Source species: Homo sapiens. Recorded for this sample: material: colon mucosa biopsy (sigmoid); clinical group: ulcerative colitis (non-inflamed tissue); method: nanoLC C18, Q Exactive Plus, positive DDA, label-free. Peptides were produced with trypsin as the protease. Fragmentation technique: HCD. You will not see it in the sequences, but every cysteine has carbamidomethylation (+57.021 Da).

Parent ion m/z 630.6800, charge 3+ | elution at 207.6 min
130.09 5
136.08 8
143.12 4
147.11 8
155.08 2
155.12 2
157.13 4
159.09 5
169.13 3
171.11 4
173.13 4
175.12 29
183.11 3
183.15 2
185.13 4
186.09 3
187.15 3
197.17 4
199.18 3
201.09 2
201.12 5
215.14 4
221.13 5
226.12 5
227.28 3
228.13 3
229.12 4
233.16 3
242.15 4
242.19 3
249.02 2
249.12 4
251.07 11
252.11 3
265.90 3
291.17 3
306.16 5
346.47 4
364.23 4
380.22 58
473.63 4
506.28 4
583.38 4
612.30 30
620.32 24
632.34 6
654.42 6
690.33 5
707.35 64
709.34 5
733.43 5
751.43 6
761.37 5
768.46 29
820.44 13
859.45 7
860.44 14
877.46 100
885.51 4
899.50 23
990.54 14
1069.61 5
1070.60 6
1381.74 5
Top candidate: KILDIANMLGLSNTVMR via the M+1 peak
Probability correct: 90%
Mods: none
Theoretical neutral mass: 1888.0274 Da
Share of listed intensity explained: 63%
Bonds covered: 12 of 16
Protein match: Golgi SNAP receptor complex member 2 (GOSR2, O14653)
Location: 164-180
Protein's organism: Homo sapiens
Neutral mass: 1889.018 Da (M+1 peak)
Fragment assignments: y8+ = 877.46, y6+ = 707.35, y1+ = 175.12, b7+ = 768.46, y5+ = 620.32, b8+ = 899.50, y8-NH3+ = 860.44, y9+ = 990.54, y7+ = 820.44, y8-H2O+ = 859.45, b7-NH3+ = 751.43, b6+ = 654.42, y6-NH3+ = 690.33, y2+ = 306.16, b10+ = 1069.61, int(LS) = 201.12, int(LG) = 171.11, y4+ = 506.28, int(LS-CO) = 173.13, b5+ = 583.38, int(IA) = 185.13, int(IA-CO) = 157.13, int(LG-CO) = 143.12, int(LD) = 229.12, int(AN) = 186.09, b3-H2O++ = 169.13, b2+ = 242.19, int(LS-H2O) = 183.11